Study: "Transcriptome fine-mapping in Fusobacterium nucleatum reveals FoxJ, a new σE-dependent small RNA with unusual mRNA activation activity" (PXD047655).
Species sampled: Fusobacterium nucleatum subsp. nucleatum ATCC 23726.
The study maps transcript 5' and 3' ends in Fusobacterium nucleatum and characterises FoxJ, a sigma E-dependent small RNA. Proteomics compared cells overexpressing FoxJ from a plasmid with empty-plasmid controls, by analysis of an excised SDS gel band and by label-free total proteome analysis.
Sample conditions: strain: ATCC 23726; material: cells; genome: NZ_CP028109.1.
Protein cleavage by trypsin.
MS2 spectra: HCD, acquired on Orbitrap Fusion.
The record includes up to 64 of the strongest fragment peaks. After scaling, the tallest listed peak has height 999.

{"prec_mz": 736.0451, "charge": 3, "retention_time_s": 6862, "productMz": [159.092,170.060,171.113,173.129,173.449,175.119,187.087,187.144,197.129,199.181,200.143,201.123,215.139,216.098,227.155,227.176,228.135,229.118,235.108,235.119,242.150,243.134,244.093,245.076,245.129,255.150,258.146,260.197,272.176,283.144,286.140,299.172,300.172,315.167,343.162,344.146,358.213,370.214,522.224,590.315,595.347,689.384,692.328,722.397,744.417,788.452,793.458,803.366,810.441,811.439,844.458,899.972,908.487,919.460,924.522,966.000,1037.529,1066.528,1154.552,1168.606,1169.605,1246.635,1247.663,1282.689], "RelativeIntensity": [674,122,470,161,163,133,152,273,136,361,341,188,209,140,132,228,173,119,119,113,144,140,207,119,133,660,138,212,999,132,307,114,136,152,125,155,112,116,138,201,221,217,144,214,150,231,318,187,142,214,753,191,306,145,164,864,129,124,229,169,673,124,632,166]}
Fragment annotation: 200.143 (a2) | 590.315 (y10(2+)) | 899.972 (b17(2+)) | 803.366 (y7-NH3) | 228.135 (b2) | 315.167 (a3) | 919.460 (y8) | 692.328 (y6) | 522.224 (y4) | 1037.529 (y19-H2O(2+)) | 343.162 (b3) | 1066.528 (y9)
Sequences that fit:
  LNDIGKGEAQLFVQAVDEMK with an M+1 precursor (toss-up)
  LN[Deamidated]DIGKGEAQLFVQAVDEMK (long shot)
Neutral mass: 2205.113 Da (M+1 peak)